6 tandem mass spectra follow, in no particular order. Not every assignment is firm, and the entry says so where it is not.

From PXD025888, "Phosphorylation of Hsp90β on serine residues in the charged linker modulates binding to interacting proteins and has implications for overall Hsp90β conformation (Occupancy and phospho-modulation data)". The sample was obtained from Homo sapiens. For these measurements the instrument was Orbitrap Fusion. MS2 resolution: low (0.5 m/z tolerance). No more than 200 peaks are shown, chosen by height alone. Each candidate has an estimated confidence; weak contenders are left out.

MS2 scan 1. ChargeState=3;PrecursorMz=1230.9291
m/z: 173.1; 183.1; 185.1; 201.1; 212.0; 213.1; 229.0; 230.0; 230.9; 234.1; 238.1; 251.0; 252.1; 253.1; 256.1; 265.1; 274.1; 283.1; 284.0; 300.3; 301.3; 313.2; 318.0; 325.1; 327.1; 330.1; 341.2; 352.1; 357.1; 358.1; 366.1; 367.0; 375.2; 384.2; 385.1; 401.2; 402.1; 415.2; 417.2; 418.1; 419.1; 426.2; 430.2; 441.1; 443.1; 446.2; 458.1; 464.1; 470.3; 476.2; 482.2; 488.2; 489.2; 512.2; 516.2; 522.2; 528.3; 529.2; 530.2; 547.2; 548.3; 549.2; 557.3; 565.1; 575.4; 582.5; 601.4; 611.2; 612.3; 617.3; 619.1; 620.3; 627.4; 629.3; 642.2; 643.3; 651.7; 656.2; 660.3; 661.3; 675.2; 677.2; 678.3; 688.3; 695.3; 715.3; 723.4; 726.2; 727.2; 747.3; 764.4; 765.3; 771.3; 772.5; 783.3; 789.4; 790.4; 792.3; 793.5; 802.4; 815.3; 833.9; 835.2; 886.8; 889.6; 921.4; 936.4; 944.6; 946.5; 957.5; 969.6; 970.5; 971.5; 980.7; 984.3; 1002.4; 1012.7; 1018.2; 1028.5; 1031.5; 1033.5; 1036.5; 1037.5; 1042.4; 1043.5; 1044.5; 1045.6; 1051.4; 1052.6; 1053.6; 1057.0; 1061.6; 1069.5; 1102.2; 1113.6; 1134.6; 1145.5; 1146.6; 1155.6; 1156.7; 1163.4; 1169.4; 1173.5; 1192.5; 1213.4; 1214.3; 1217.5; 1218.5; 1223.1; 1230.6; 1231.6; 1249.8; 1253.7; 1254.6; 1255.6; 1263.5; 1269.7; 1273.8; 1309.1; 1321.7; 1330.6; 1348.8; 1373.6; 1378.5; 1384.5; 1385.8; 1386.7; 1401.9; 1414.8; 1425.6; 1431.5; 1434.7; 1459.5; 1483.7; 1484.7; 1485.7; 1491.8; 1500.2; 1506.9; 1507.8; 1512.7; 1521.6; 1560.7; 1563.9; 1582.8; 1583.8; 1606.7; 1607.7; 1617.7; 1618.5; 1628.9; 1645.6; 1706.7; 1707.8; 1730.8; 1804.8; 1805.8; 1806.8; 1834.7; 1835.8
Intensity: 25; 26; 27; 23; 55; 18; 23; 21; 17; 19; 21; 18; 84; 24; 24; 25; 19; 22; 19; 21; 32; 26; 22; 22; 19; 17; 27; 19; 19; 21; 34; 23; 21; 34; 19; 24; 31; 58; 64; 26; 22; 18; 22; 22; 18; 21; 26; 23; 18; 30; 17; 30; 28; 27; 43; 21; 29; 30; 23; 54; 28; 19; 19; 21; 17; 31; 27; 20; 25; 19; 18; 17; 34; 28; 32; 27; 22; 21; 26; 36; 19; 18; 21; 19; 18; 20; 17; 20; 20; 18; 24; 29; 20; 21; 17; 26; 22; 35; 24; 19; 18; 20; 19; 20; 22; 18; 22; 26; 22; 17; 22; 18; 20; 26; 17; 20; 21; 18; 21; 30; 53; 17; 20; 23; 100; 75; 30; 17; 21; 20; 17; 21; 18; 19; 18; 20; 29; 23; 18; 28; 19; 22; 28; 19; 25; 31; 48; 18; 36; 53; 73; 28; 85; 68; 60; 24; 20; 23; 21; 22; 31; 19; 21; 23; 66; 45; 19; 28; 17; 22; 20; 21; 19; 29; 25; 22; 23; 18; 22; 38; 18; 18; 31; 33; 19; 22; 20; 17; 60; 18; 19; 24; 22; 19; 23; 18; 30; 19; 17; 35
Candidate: GATATYIEEDDVNNYSIHDVVMPLPGFDVIYPK[Label:13C(6)15N(2)] - almost certain
Formula: C161[13C]6H248N36[15N]2O54S
Calculated monoisotopic mass: 3689.7691 Da
Cleavages seen: 17 of 32
Organism: Homo sapiens
Neutral mass: 3689.765 Da
Ions assigned: b3-H2O 212.0; y2-H2O 234.1; y2 252.1; b4-H2O or b6(2+) 283.1; b5-H2O 384.2; b5 402.1; y3 415.2; y4 528.3; b6-H2O 547.2; b6 565.1; y5 627.4; b7-H2O 660.3; b7 678.3; b8-H2O 789.4; b9 936.4; y8 946.5; y18(2+) 1018.2; y9 1043.5; y9 M+1 1044.5; b10 1051.4; y10 or y20(2+) 1156.7; y11 1253.7; y11 M+1 1254.6; y12 1384.5; b26(2+) 1401.9; y13 1483.7; y13 M+1 1484.7; y27(2+) 1563.9; y14 1582.8; y14 M+1 1583.8

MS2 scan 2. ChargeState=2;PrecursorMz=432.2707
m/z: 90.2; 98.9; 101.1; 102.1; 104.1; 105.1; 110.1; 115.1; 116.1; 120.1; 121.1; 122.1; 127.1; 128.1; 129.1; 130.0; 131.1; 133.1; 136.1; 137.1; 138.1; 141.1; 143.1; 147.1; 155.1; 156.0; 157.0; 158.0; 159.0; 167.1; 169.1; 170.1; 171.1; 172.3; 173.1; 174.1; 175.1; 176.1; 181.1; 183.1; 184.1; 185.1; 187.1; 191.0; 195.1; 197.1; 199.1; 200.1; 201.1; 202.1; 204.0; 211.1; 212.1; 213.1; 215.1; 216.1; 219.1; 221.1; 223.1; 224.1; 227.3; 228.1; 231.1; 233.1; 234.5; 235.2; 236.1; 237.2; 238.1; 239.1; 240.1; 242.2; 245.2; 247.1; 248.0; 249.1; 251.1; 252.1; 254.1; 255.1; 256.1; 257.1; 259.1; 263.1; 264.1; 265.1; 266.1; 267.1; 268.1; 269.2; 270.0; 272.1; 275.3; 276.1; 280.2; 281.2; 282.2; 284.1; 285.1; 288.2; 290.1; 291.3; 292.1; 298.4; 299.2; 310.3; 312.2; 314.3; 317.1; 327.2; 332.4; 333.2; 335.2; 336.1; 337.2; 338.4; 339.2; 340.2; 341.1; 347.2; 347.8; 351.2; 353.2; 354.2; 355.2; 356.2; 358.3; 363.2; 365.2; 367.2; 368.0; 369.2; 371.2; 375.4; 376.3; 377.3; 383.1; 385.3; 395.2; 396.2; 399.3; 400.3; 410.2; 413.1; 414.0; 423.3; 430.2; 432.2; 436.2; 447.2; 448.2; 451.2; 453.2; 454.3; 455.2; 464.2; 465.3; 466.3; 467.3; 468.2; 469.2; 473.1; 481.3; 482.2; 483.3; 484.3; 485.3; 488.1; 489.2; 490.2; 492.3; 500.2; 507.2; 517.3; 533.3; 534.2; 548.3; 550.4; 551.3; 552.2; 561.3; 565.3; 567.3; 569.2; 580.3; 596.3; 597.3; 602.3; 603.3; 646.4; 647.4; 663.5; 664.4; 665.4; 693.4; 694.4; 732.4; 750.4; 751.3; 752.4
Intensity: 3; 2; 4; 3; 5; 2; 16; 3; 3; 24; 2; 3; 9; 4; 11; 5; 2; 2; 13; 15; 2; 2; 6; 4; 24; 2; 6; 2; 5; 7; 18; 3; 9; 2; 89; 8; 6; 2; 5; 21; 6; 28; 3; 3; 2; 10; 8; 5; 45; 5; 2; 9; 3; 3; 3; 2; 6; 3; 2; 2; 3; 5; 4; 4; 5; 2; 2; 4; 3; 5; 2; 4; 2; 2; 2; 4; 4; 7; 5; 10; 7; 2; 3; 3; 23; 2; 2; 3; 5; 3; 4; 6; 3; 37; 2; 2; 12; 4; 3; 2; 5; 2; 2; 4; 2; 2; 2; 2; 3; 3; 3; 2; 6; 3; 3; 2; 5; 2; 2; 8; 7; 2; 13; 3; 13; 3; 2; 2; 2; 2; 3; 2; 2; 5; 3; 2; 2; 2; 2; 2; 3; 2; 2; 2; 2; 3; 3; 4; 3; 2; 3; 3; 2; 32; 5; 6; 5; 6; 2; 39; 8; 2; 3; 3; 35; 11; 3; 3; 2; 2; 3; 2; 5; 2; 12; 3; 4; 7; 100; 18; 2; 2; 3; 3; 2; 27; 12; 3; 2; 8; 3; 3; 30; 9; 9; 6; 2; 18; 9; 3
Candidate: no peptide assigned
Neutral mass: 862.527 Da

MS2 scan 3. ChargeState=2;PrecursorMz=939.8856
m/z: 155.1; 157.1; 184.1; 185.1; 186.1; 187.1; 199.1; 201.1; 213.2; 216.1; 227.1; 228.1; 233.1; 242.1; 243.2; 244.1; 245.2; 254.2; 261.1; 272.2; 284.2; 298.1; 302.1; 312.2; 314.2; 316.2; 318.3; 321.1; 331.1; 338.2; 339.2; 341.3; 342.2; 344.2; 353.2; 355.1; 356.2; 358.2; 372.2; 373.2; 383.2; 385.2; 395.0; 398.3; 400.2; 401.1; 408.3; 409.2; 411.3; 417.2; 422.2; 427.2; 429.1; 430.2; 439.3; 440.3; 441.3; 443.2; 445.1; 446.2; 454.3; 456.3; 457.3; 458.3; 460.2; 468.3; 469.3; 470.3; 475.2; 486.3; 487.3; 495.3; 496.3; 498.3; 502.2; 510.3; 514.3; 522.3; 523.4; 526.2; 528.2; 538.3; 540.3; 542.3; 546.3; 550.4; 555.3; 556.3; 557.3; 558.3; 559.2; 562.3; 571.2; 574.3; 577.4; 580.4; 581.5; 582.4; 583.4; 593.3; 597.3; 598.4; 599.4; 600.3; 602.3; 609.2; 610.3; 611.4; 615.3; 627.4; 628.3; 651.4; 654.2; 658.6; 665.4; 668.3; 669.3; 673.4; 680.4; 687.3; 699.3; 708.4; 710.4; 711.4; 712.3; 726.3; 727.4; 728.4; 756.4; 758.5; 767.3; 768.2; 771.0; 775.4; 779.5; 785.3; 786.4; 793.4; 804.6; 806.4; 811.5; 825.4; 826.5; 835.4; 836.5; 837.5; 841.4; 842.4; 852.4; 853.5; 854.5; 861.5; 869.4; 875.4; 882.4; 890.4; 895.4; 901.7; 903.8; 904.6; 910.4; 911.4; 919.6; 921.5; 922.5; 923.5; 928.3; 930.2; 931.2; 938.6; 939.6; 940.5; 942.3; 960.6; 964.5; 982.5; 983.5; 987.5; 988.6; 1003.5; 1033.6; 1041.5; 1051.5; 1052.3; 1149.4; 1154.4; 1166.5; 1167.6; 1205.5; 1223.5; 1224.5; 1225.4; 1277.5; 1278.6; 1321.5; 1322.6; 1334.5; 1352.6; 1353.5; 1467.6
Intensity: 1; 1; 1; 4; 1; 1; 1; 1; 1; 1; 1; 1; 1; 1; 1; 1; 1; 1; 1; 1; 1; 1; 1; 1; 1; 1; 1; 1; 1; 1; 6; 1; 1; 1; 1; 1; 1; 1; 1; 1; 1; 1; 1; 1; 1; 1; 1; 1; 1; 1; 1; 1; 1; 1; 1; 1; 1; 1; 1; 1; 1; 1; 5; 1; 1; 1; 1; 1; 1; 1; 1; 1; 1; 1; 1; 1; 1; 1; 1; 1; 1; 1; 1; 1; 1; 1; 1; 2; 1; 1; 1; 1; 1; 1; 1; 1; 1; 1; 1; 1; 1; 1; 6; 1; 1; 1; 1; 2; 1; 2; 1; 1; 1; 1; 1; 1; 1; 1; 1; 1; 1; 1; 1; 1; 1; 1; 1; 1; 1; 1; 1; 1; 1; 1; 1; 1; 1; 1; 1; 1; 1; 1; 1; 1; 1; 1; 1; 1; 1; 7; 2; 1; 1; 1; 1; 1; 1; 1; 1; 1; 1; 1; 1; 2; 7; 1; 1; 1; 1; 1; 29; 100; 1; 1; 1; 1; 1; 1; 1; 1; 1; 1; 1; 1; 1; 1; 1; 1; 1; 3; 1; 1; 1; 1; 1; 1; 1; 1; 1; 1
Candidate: LAEDEGDS[Phospho]EPEAVGQSR[Label:13C(6)15N(4)] - almost certain
Formula: C65[13C]6H114N17[15N]4O36P
Calculated monoisotopic mass: 1877.7556 Da
Cleavages seen: 13 of 16
Organism: Homo sapiens
Neutral mass: 1877.757 Da
Ions assigned: a2 157.1; y2-H2O 254.2; y2 272.2; b3 314.2; y3-NH3 383.2; y3 400.2; a4 401.1; b4-H2O 411.3; y8(2+) 427.2; b4 429.1; y4 457.3; y4 M+1 458.3; y5-H2O 538.3; b5-H2O 540.3; y5 556.3; y5 M+1 557.3; b6-H2O 597.3; y6-NH3 610.3; b6 615.3; y6 627.4; y6 M+1 628.3; b7-H2O 712.3; y7 756.4; y8-H2O 835.4; y8 853.5; y8 M+1 854.5; b9-H3PO4 928.3; prec-H2O(2+) 931.2; y9-H2O 964.5; y9 982.5; y9 M+1 983.5; y10-H3PO4 1051.5; y10-H3PO4 M+1 1052.3; y10 1149.4; b11-H3PO4 1154.4; y11-H3PO4 1166.5; y11-H3PO4 M+1 1167.6; y12-H3PO4 1223.5; y12-H3PO4 M+1 1224.5; y12 1321.5; y12 M+1 1322.6; y13-H3PO4 1352.6; y13-H3PO4 M+1 1353.5; y14-H3PO4 1467.6

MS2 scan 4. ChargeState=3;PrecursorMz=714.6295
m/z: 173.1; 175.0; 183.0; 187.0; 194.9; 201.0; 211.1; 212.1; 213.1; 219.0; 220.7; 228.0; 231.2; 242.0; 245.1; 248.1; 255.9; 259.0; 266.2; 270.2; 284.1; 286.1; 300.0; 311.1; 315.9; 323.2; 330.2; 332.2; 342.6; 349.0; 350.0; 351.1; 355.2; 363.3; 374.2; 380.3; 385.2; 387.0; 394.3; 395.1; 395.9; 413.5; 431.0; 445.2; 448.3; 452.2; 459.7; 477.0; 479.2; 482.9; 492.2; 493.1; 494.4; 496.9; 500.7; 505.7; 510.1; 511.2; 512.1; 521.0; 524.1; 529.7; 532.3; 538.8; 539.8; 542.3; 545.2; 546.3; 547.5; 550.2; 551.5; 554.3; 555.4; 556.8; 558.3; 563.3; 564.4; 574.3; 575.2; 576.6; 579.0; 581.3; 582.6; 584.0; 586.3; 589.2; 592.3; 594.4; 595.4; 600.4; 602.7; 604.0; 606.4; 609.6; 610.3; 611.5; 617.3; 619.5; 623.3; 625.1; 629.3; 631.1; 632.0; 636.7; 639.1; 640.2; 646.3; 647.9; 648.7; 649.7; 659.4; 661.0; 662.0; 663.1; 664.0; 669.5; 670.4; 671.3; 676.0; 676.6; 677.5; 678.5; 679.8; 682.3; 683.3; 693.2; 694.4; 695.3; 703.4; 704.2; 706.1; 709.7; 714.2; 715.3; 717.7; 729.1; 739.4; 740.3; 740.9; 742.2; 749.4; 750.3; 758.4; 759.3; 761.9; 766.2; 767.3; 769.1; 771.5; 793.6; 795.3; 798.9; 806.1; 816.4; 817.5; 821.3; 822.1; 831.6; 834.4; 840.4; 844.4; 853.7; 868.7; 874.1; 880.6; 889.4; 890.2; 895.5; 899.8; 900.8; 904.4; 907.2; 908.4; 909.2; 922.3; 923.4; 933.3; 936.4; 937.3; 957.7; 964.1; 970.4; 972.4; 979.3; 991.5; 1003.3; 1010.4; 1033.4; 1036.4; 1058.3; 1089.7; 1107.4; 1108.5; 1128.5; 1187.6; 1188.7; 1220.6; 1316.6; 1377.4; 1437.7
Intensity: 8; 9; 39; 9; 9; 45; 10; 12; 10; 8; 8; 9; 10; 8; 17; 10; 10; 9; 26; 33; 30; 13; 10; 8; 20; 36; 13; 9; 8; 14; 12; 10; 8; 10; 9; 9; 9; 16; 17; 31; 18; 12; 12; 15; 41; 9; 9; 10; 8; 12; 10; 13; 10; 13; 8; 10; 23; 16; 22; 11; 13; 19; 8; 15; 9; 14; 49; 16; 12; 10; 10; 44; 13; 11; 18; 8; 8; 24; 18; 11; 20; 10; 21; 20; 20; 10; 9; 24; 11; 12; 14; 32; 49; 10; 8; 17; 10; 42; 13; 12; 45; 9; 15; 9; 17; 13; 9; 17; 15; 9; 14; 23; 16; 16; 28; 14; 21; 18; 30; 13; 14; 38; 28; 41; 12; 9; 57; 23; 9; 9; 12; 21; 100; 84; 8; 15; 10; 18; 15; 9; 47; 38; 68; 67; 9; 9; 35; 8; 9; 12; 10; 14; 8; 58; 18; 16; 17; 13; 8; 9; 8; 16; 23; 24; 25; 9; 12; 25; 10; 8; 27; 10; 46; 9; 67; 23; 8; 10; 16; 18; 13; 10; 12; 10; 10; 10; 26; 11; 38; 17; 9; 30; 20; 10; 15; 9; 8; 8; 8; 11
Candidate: EVS[Phospho]DDEAEEK[Label:13C(6)15N(2)]EDK[Label:13C(6)15N(2)]EEEK[Label:13C(6)15N(2)] - almost certain
Formula: C63[13C]18H129N14[15N]6O44P
Calculated monoisotopic mass: 2140.8635 Da
Cleavages seen: 10 of 16
Organism: Homo sapiens
Neutral mass: 2140.867 Da
Ions assigned: a2 201.0; y2 284.1; y8(2+) 529.7; y4 542.3; y9(2+) 594.4; y5 678.5; prec-H3PO4(3+) 682.3; y11(2+) 694.4; y13(2+) or b14-H3PO4(2+) 816.4; y14(2+) 874.1; y7 922.3; y7 M+1 923.4; y15(2+) 957.7; y9 1187.6; y9 M+1 1188.7; y10 1316.6

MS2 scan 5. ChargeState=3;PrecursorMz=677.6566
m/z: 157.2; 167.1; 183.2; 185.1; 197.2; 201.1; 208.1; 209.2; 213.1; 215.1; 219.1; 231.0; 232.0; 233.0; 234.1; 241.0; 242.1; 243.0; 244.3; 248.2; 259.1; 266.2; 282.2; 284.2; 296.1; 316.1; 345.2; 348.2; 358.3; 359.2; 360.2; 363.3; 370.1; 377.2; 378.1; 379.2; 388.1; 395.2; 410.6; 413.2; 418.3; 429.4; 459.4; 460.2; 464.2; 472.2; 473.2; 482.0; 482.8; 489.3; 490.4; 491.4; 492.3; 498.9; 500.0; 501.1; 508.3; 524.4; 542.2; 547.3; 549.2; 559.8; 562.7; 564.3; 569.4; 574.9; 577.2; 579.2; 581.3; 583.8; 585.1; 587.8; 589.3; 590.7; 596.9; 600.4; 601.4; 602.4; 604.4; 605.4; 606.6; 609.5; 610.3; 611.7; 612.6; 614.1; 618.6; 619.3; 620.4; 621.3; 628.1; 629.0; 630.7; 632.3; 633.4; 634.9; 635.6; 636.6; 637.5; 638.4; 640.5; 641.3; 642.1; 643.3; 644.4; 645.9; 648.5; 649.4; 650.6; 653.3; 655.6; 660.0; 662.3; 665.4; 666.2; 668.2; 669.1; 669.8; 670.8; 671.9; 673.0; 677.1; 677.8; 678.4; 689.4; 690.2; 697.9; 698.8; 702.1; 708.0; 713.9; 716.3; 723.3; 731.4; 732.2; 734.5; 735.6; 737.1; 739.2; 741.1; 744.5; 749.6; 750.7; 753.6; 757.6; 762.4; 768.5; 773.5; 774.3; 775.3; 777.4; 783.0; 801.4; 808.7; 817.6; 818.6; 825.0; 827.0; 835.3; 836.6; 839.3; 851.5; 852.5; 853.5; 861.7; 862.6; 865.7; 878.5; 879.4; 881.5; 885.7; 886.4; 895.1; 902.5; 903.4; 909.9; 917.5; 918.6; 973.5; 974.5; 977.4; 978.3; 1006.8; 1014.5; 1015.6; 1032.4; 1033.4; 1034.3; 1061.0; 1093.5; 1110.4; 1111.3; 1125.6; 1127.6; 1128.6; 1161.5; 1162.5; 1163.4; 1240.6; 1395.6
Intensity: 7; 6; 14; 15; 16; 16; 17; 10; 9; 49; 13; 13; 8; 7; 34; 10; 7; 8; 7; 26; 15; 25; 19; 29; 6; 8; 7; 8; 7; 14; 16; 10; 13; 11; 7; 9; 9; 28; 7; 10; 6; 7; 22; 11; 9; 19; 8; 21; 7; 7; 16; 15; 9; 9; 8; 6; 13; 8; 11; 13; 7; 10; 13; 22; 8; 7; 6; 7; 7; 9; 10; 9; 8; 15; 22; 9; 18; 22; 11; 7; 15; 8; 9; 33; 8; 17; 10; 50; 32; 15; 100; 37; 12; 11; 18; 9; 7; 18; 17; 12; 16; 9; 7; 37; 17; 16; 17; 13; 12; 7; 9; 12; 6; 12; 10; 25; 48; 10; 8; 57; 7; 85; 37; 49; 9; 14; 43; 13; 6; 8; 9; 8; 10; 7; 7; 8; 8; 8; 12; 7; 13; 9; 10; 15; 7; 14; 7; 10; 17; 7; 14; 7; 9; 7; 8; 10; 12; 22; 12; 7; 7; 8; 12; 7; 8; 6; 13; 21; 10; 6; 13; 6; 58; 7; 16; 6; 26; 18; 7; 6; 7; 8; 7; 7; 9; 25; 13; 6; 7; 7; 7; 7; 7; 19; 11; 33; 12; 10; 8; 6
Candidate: EIK[Label:13C(6)15N(2)]EEPK[Label:13C(6)15N(2)]EEEMTEEEK[Label:13C(6)15N(2)] - almost certain
Formula: C65[13C]18H135N13[15N]6O36S
Calculated monoisotopic mass: 2029.9464 Da
Cleavages seen: 13 of 15
Organism: Homo sapiens
Neutral mass: 2029.948 Da
Ions assigned: a2 215.1; b2 243.0; y2 284.2; b3 379.2; y3 413.2; b4 508.3; y4 542.2; y9(2+) 581.3; b5-H2O 619.3; y5 643.3; y5 M+1 644.4; prec-H2O(3+) 671.9; y11(2+) 697.9; b6 734.5; y12(2+) 762.4; y6 774.3; y6 M+1 775.3; y13(2+) 827.0; b7-H2O 852.5; y14(2+) 895.1; y7 903.4; y8 1032.4; y8 M+1 1033.4; y9 1161.5; y9 M+1 1162.5

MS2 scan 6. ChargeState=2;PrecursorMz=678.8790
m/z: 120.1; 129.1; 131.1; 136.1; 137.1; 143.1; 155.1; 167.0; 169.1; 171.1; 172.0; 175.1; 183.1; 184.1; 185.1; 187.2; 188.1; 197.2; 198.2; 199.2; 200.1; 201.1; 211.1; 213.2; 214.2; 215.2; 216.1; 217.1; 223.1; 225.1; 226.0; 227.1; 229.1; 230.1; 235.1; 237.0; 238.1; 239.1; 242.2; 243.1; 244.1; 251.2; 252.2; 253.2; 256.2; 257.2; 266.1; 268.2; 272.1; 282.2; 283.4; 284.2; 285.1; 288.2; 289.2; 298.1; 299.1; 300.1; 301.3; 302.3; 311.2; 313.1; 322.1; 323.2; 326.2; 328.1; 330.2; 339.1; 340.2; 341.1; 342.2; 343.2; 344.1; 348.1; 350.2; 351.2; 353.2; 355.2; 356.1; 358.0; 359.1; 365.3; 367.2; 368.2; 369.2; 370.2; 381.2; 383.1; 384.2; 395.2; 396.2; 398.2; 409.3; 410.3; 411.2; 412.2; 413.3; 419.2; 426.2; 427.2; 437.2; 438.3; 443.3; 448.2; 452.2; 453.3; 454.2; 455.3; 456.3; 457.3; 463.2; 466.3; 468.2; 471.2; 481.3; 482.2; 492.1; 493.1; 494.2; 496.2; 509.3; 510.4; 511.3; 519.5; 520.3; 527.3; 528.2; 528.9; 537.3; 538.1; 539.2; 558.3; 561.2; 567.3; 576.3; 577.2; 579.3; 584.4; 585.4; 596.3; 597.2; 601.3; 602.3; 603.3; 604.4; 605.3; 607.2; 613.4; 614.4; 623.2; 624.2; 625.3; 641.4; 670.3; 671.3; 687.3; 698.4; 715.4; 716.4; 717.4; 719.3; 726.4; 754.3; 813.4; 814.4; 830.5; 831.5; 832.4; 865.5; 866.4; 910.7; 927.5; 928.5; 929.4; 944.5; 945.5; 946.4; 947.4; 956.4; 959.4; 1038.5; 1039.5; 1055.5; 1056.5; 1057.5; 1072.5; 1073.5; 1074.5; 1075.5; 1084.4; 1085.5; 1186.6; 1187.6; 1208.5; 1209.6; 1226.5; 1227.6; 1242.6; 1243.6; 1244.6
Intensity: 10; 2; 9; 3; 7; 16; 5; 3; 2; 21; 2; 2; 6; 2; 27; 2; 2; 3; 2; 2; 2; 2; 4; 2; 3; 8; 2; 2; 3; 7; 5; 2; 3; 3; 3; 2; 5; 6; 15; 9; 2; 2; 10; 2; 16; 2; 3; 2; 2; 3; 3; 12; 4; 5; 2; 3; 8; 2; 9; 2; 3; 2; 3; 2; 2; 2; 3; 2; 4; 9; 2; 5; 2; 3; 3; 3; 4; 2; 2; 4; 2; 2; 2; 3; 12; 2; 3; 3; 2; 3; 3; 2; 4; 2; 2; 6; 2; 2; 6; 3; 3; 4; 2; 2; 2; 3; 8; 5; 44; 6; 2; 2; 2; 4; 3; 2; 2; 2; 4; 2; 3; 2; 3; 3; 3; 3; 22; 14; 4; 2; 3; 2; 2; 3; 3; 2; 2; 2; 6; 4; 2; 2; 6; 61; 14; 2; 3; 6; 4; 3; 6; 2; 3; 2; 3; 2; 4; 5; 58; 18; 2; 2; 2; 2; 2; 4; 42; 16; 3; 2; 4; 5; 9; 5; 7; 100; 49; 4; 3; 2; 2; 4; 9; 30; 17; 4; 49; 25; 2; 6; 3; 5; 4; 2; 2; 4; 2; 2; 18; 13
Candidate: LGLQNDLFSLAR[Label:13C(6)15N(4)] - almost certain
Formula: C54[13C]6H99N13[15N]4O18
Calculated monoisotopic mass: 1355.7437 Da
Cleavages seen: 10 of 11
Organism: Homo sapiens
Neutral mass: 1355.743 Da
Ions assigned: imm(F) 120.1; a2 143.1; y1-H2O 167.0; b2 171.1; y1 185.1; y2-H2O 238.1; y2-NH3 239.1; y2 or a3 256.2; b3-H2O 266.1; b3 284.2; y3-H2O 351.2; y3 369.2; y3 M+1 370.2; b4-NH3 395.2; b4 412.2; y4-H2O 438.3; y4 456.3; y4 M+1 457.3; b5-NH3 509.3; y9-H2O(2+) 528.2; y5 603.3; y5 M+1 604.4; b6-NH3 624.2; b6-NH3 M+1 625.3; b6 641.4; y6-H2O 698.4; y6 716.4; y6 M+1 717.4; y7 831.5; y7 M+1 832.4; y8-H2O 927.5; y8-NH3 928.5; y8-NH3 M+1 929.4; y8 945.5; y8 M+1 946.4; y9-H2O 1055.5; y9-NH3 1056.5; y9-NH3 M+1 1057.5; y9 1073.5; y9 M+1 1074.5; y11 1243.6; y11 M+1 1244.6